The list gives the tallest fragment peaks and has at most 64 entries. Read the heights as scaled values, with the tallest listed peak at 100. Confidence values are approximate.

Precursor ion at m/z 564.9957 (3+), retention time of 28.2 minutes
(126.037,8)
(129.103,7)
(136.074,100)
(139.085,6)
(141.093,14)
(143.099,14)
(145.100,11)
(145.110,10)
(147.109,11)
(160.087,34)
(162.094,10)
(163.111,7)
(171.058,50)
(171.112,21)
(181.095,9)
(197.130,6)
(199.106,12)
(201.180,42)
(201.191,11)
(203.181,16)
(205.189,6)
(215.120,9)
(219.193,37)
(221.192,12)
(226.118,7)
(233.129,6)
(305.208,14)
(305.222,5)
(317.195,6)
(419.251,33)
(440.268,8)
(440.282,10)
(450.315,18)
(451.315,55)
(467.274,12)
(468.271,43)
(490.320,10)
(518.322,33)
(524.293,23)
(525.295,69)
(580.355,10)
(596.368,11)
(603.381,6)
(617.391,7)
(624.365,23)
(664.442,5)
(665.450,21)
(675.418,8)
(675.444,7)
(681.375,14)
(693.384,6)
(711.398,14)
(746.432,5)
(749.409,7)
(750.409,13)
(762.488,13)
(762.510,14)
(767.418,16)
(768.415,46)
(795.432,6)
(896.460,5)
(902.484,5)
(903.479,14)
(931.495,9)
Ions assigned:
451.315 → y1
665.450 → y3
762.510 → y4
468.271 → b1
525.295 → b2
624.365 → b3
711.398 → b4
768.415 → b5
931.495 → b6
693.384 → b4-H2O
750.409 → b5-H2O
440.282 → a1
596.368 → a3
136.074 → Y immonium
Assignment: [iTRAQ8plex]-YGVSGYPTLK[iTRAQ8plex]
ID confidence: 0.99
Not ruled out: none
Chemical formula: C65[13C]14H125N17[15N]2O21
Calculated monoisotopic mass: 1691.9708 Da
Matched intensity: 39%
Backbone bonds with an ion: 8 of 9
From protein: Protein disulfide-isomerase A3 (Pdia3, P27773)
Residues: 95-104
Residues the ladder does not order: T8-L9

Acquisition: This one is from Mus musculus. The sample: material: cultured fibroblast cells; time: 24 h treatment; medium: DMEM with 10% fetal bovine serum; mixed in run: normal NIH-3T3 and Ras-transformed NIH-3T3 cells treated with vehicle (DMSO), geldanamycin, PU-H71 or pochoxime A. Cleaved with trypsin. Recorded on TripleTOF 5600.